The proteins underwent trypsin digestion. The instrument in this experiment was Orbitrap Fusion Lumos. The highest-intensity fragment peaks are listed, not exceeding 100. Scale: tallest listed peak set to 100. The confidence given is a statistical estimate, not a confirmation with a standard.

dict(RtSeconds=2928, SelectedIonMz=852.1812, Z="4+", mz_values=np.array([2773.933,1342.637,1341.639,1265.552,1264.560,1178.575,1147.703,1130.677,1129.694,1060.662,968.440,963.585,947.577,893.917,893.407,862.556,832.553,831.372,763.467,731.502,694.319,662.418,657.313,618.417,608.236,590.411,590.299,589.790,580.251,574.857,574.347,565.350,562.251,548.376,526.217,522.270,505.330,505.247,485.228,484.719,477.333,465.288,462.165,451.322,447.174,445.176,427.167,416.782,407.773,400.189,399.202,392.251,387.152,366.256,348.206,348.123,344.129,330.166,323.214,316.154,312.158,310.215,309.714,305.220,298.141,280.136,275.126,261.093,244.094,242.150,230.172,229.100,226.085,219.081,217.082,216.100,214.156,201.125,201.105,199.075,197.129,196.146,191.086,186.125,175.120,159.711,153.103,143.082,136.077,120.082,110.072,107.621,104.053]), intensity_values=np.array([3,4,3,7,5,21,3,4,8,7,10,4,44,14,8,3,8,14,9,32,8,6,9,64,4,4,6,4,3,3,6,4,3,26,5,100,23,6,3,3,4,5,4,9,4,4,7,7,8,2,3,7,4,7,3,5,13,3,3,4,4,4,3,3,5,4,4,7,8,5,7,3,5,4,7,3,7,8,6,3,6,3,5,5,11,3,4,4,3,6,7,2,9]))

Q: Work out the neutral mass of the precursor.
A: 3404.696 Da, where the mass equals 4 times (m/z − 1.00728).

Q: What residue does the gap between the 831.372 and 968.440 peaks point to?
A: The distance between the peaks is 137.068, which fits the residue mass of histidine (H), 137.059.

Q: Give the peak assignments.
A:
mz,ion
175.120,y1
522.270,y4
694.319,y6
831.372,y7
968.440,y8
484.719,y8(2+)
1178.575,y10
589.790,y10(2+)
1341.639,y11
893.407,y15(2+)
392.251,b1
505.330,b2
618.417,b3
731.502,b4
832.553,b5
947.577,b6
1060.662,b7
1147.703,b8
505.247,y4-NH3
1129.694,b8-H2O
477.333,a2
191.086,internal SM-CO
197.129,internal VP
201.105,internal PM-CO
201.125,internal IS
216.100,internal EN-CO
217.082,internal TD
219.081,internal SM
226.085,internal EN-H2O
229.100,internal PM
244.094,internal EN
261.093,internal ME
275.126,internal HH
298.141,internal DIS-H2O
312.158,internal LTD-H2O
316.154,internal DIS
330.166,internal LTD
344.129,internal PMD
348.123,internal SME
348.206,internal PIH
445.176,internal PMDT
447.174,internal HHGD
462.165,internal SMEN
657.313,internal PIHHGD
104.053,imm M
110.072,imm H
136.077,imm Y
893.917,y15(2+) iso1
1342.637,y11 iso1

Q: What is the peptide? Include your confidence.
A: (tmtpro)-SLLLTDISMENVPMDTYPIHHGDPSYR (99%)

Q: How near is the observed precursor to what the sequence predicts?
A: +7.4 ppm, based on a calculated m/z of 852.1749.

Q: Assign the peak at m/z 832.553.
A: The peak at m/z 832.553 is the ion b5, which here means the first 5 residues (SLLLT), charge 1+.